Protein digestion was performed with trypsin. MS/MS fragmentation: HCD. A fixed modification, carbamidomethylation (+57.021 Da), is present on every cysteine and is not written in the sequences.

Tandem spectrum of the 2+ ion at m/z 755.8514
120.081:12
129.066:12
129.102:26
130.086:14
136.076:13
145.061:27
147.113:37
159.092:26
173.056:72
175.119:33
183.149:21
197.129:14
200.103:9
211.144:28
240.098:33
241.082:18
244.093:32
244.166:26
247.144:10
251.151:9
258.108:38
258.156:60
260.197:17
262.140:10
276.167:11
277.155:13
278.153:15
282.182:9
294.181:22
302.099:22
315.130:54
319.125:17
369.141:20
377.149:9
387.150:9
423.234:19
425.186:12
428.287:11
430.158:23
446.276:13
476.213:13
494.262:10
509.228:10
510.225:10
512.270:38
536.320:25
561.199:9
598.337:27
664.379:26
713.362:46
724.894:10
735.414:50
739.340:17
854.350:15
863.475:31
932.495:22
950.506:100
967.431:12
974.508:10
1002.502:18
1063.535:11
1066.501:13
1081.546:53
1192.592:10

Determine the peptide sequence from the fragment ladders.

Precursor at m/z 755.8514 and 2+, hence neutral mass 1509.688 Da.

Start at 19.018 (water plus a proton) and follow the y series from the C-terminus:
y1 175.119: +156.101 = R
y2 276.167: +101.048 = T
y3 423.234: +147.067 = F
y4 536.320: +113.086 = L/I
y5 664.379: +128.059 = Q
y6 735.414: +71.035 = A
y7 863.475: +128.061 = Q
y8 950.506: +87.031 = S
y9 1081.546: +131.040 = M
Gap from the last y ion to MH+: 429.15 = a stretch that the mass alone does not identify

b series, read from the N-terminus, beginning at a proton (1.007):
b? 173.056: +172.049 = a gap that may be D + G (this step gives no order)
b? 302.099: +129.043 = E
b? 430.158: +128.059 = Q
b? 561.199: +131.041 = M

So far the sequence reads [172.049 Da]EQMSQAQLFTR, with masses in place of the unread parts. I and L are not distinguished.

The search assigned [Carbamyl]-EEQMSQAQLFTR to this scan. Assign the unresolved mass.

- [Carbamyl]-E: calculated 172.048, observed 172.049
Its calculated mass is 1509.688 Da, and the precursor gives 1509.688.

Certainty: 99%
Peak assignments: 120.081 [Imm-F], 145.061 [a1], 173.056 [b1], 175.119 [y1], 200.103 [int QA], 240.098 [int EQ-H2O], 258.108 [int EQ], 258.156 [y2-H2O], 276.167 [y2], 302.099 [b2], 423.234 [y3], 430.158 [b3], 536.320 [y4], 561.199 [b4], 664.379 [y5], 735.414 [y6], 863.475 [y7], 932.495 [y8-H2O], 950.506 [y8], 1063.535 [y9-H2O], 1081.546 [y9]